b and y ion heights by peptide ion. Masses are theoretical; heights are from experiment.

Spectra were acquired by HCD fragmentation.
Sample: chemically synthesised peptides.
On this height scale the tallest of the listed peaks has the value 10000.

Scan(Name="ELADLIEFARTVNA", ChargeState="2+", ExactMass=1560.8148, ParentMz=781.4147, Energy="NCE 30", mass_to_charge=np.array([907.463, 1020.547, 778.421, 429.198, 243.134, 631.352, 1248.658, 542.282, 1133.631, 1319.695, 204.098, 560.315, 314.171, 1358.731, 655.366, 1158.615]), height=np.array([10000, 6001, 3899, 2900, 2800, 2400, 2300, 2200, 2000, 1899, 1600, 1500, 800, 800, 500, 300]), label=["y8", "y9", "y7", "b4", "b2", "y6", "y11", "b5", "y10", "y12", "y2", "y5", "b3", "b12", "b6", "b10"])

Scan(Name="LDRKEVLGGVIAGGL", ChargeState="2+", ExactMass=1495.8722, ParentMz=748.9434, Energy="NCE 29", mass_to_charge=np.array([534.314, 590.856, 1067.621, 626.375, 317.182, 854.509, 1180.705, 189.123, 246.145, 741.425, 430.266, 484.780, 654.885, 683.396, 968.552, 132.102, 634.888, 642.357, 1251.742, 911.531, 513.314, 692.401, 427.758, 643.377, 385.219, 756.461, 229.118, 456.269, 1308.763, 1365.785, 529.334, 586.356, 1383.795]), height=np.array([10000, 6401, 5498, 4700, 3501, 3401, 3301, 3201, 2600, 2600, 2300, 2200, 2000, 1801, 1801, 1700, 1600, 1500, 1400, 1100, 900, 900, 600, 600, 500, 500, 400, 400, 400, 400, 100, 100, 100]), label=["b10 2+", "b11 2+", "b10", "b12 2+", "y4", "b7", "b11", "y2", "y3", "b6", "y5", "b9 2+", "b13 2+", "b14 2+", "b9", "y1", "y13 2+", "b5", "b12", "b8", "b4", "y14 2+", "b7 2+", "y8", "b3", "y9", "b2", "b8 2+", "b13", "b14", "y6", "y7", "y14"])

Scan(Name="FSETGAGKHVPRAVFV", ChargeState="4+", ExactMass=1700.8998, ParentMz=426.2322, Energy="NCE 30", mass_to_charge=np.array([719.383, 118.086, 235.108, 688.414, 669.886, 479.925, 265.155, 619.362, 446.902, 787.482, 924.541, 458.220, 364.150, 462.774, 465.198, 507.754, 555.333, 590.851, 591.361, 528.948, 634.331, 344.711, 522.219, 1014.500, 305.815, 518.951, 915.432]), height=np.array([10000, 9800, 5698, 4600, 3999, 3401, 2500, 1300, 700, 700, 700, 600, 500, 400, 400, 400, 400, 400, 400, 300, 300, 200, 200, 200, 100, 100, 100]), label=["b14 2+", "y1", "b2", "y6", "y13 2+", "b14 3+", "y2", "y12 2+", "b13 3+", "y7", "y8", "b9 2+", "b3", "y8 2+", "b4", "b10 2+", "y10 2+", "y11 2+", "y5", "b15 3+", "b12 2+", "y6 2+", "b5", "b10", "b9 3+", "y15 3+", "b9"])

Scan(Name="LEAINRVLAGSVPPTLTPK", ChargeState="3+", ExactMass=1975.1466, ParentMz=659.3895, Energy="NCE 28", mass_to_charge=np.array([753.451, 377.229, 867.517, 243.134, 1223.711, 656.398, 1124.642, 796.468, 996.572, 909.552, 932.039, 1067.609, 244.166, 314.171, 775.457, 831.999, 398.737, 562.825, 455.279, 852.519, 349.203, 490.798, 519.309, 939.551, 980.589, 1037.610, 328.703, 345.213, 427.255, 697.399, 718.435]), height=np.array([10000, 5200, 3999, 2200, 1300, 1100, 1100, 900, 800, 700, 700, 700, 600, 600, 600, 600, 500, 500, 400, 400, 300, 300, 300, 300, 300, 300, 200, 200, 200, 200, 100]), label=["y7", "y7 2+", "y17 2+", "b2", "b12", "y6", "b11", "b7", "y10", "b8", "y18 2+", "y11", "y2", "b3", "y15 2+", "y16 2+", "b7 2+", "b11 2+", "b8 2+", "y8", "b6 2+", "b9 2+", "b10 2+", "y9", "b9", "b10", "y6 2+", "y3", "b4", "b6", "y14 2+"])

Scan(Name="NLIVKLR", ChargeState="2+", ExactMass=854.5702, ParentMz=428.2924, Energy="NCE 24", mass_to_charge=np.array([628.450, 515.366, 228.134, 314.729, 341.218, 371.271, 416.298, 175.119, 288.203]), height=np.array([10000, 8887, 7407, 3704, 3333, 2593, 2593, 741, 741]), label=["y5", "y4", "b2", "y5 2+", "b3", "y6 2+", "y3", "y1", "y2"])

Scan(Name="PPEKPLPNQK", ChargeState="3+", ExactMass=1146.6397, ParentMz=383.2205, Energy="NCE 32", mass_to_charge=np.array([486.267, 696.404, 452.250, 389.214, 243.637, 525.801, 275.171, 824.499, 147.113, 324.155, 599.351, 331.697, 662.387, 195.113, 412.753, 953.541, 348.706, 549.303]), height=np.array([10000, 3201, 2900, 1700, 1200, 1000, 900, 800, 600, 600, 600, 500, 500, 400, 400, 300, 200, 200]), label=["y4", "y6", "b4", "y3", "y4 2+", "y9 2+", "y2", "y7", "y1", "b3", "y5", "b6 2+", "b6", "b2", "y7 2+", "y8", "y6 2+", "b5"])

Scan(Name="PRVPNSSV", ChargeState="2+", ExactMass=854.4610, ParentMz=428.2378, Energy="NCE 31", mass_to_charge=np.array([564.325, 651.357, 205.118, 118.086, 254.161, 353.230, 282.666, 738.389, 326.182, 503.246, 758.416, 225.645, 292.150, 369.698, 450.282, 602.314]), height=np.array([10000, 6802, 6201, 6099, 5098, 3899, 3701, 3701, 2300, 600, 600, 500, 500, 300, 300, 300]), label=["b5", "b6", "y2", "y1", "b2", "b3", "b5 2+", "b7", "b6 2+", "y5", "y7", "b4 2+", "y3", "b7 2+", "b4", "y6"])

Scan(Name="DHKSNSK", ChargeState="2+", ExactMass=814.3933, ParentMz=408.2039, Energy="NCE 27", mass_to_charge=np.array([350.690, 563.315, 435.220, 147.113, 253.093, 234.145, 669.295, 381.188]), height=np.array([10000, 4470, 3059, 2000, 2000, 706, 471, 353]), label=["y6 2+", "y5", "y4", "y1", "b2", "y2", "b6", "b3"])

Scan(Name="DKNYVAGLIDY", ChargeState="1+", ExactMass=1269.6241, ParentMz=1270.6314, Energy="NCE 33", mass_to_charge=np.array([521.235, 620.304, 861.446, 691.341, 358.172, 244.129, 974.531, 748.362, 1089.557, 410.192, 297.108, 651.335, 182.081, 523.276, 750.403, 913.467, 1155.604]), height=np.array([10000, 8799, 8799, 6802, 6499, 6001, 3601, 3000, 2200, 1200, 1100, 800, 600, 500, 500, 300, 300]), label=["b4", "b5", "b8", "b6", "b3", "b2", "b9", "b7", "b10", "y3", "y2", "y6", "y1", "y4", "y7", "y8", "y10"])

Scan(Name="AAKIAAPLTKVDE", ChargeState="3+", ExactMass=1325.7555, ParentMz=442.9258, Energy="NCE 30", mass_to_charge=np.array([526.335, 591.298, 401.221, 455.298, 384.261, 704.383, 148.060, 312.197, 490.251, 801.435, 263.087, 143.081, 271.176, 362.156, 263.671, 623.388, 736.472]), height=np.array([10000, 6401, 6099, 3101, 2500, 2300, 1600, 1600, 1300, 1200, 800, 600, 600, 400, 300, 200, 100]), label=["b6", "y5", "y7 2+", "b5", "b4", "y6", "y1", "b7 2+", "y4", "y7", "y2", "b2", "b3", "y3", "b6 2+", "b7", "b8"])

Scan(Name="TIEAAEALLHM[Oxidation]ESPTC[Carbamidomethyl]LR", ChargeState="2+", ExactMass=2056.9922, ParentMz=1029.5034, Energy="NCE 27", mass_to_charge=np.array([1146.503, 1259.587, 733.366, 646.334, 686.336, 1009.444, 862.409, 922.438, 1049.563, 1372.671, 799.420, 175.119, 1196.598, 722.358, 1443.708, 1325.641, 615.298, 686.839, 857.916, 415.219, 288.203]), height=np.array([10000, 6201, 5000, 4199, 3999, 3601, 3401, 2900, 2900, 2900, 2800, 2200, 2100, 1899, 1899, 1600, 1500, 1500, 1500, 1400, 1300]), label=["y9", "y10", "y6", "y5", "b7", "y8", "y7", "y16 2+", "b10", "y11", "b8", "y1", "b11", "y12 2+", "y12", "b12", "b6", "y11 2+", "y15 2+", "b4", "y2"])